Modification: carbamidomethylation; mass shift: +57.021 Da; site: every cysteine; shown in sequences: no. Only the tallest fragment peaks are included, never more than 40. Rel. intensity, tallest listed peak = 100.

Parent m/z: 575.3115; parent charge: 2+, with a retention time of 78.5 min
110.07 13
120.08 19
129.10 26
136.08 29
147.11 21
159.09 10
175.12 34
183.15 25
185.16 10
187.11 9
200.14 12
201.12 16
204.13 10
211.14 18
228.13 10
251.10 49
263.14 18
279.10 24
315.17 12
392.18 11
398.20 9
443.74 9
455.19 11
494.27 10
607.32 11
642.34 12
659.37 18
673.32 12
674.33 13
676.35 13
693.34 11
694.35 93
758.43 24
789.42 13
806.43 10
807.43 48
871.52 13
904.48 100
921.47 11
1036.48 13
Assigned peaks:
y(1)	147.11
y(2)	204.13
y(6)	659.37
y(7)	758.43
y(8)	871.52
b(2)	279.10
b(3)	392.18
y(1)-18	129.10
y(2)-17	187.11
y(3)-18	315.17
y(6)-17	642.34
a(2)	251.10
Y immonium	136.08
Best hit: DYLVQVVEGK, probability 0.99
Modified residues: none
Molecular formula: C52H84N12O17
Share of listed intensity explained: 31%
Bonds covered: 5 of 9
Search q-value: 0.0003
Protein match: MPN domain-containing protein (g.18486, A0A1B6G5V9)

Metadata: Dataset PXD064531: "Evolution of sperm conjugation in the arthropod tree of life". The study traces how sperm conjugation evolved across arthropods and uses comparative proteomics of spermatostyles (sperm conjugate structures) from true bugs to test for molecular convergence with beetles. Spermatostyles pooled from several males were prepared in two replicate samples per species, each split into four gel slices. Recorded for this sample: organism: Cuerna striata; material: spermatostyles (pooled from several males); extract: SDS-PAGE gel slice, in-gel tryptic digest; fraction: gel slice 3. Proteins were cut into peptides with trypsin. Data acquired on Orbitrap Fusion Lumos.